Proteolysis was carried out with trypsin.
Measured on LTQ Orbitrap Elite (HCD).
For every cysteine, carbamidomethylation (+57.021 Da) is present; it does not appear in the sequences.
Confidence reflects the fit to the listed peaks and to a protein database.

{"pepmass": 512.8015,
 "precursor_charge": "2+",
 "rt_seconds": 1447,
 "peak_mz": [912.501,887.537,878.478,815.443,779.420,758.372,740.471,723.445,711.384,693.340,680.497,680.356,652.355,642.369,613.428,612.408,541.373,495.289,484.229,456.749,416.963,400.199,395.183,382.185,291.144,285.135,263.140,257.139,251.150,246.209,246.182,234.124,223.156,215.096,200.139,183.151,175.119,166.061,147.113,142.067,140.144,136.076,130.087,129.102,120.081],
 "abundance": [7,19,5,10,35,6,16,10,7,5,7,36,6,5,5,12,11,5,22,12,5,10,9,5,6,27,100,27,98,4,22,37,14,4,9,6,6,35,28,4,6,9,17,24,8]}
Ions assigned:
147.113,y1 +K
246.182,y2 +V
541.373,y5 +PVV
612.408,y6 +A
740.471,y7 +Q
887.537,y8 +F
285.135,b2 +HF
484.229,b4 +QA
291.144,b5++ +P
680.356,b6 +V
779.420,b7 +V
878.478,b8 +V
129.102,y1-H2O
130.087,y1-NH3
723.445,y7-NH3
395.183,b3-H2O
257.139,a2
652.355,a6
120.081,immonium F
Candidate: HFQAPVVVK (confident)
Modifications: none | Chemical formula: C49H77N13O11 | Calculated mass: 1023.5866 Da | Mass error: +1.8 ppm | Intensity explained: 45% | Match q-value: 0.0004